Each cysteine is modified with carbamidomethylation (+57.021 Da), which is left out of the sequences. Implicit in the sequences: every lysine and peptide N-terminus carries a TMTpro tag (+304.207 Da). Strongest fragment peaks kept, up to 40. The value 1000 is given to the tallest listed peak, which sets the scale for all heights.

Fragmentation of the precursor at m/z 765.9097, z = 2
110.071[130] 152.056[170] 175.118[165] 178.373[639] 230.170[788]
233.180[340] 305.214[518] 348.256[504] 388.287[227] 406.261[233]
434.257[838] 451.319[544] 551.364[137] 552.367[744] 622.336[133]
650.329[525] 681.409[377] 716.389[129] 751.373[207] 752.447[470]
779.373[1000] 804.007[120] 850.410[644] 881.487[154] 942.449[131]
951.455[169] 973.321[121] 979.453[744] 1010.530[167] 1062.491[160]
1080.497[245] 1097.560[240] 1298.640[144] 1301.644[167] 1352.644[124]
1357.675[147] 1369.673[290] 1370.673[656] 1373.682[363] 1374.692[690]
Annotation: y1 = 451.319, y2 = 552.367, y3 = 681.409, y4 = 752.447, y5 = 881.487, y6 = 1010.530, y7 = 1097.560, b1 = 434.257, b3 = 650.329, b4 = 779.373, b5 = 850.410, b6 = 979.453, b7 = 1080.497, b7-H2O = 1062.491, a1 = 406.261, a3 = 622.336, a4 = 751.373, a6 = 951.455, tag ion = 305.214
First choice: ESEEAETK, probability 0.99
Chemical formula: C52[13C]14H109N11[15N]4O25
Intensity explained: 57%
Bonds covered: 7 of 7
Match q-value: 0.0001
Protein's organism: Mus musculus
Measured neutral mass: 1529.805 Da
Residues whose order the peaks leave open: none

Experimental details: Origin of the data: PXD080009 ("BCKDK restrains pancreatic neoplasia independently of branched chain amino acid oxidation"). The biological material was derived from Mus musculus. Digest: trypsin. Which instrument and fragmentation? Orbitrap Fusion Lumos and HCD.